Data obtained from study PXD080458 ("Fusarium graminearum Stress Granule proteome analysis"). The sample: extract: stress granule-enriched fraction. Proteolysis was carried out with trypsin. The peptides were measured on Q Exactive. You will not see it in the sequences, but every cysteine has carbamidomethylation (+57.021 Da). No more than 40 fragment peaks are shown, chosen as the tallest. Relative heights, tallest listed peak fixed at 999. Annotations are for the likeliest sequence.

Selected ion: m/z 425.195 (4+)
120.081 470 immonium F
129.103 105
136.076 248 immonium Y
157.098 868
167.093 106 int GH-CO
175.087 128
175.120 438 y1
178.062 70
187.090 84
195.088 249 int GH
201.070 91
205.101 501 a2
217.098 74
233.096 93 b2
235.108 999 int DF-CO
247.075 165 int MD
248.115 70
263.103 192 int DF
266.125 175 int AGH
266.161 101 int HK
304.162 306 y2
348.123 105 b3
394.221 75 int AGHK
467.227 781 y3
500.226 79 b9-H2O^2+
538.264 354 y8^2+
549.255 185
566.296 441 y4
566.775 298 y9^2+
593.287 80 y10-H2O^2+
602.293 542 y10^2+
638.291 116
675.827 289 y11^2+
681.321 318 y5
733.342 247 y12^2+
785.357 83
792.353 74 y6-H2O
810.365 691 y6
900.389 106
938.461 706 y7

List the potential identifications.
TMDFAGHKEDVYER
Conf.: 99%

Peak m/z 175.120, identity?
mz=175.120; ion=y1; description=the last residue (R), charge 1+

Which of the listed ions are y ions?
y1, y2, y3, y4, y5, y6, y7, y8, y9, y10, y11 and y12.

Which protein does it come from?
Ketol-acid reductoisomerase, mitochondrial (FG10118.1, I1S099, Gibberella zeae), residues 59 to 72.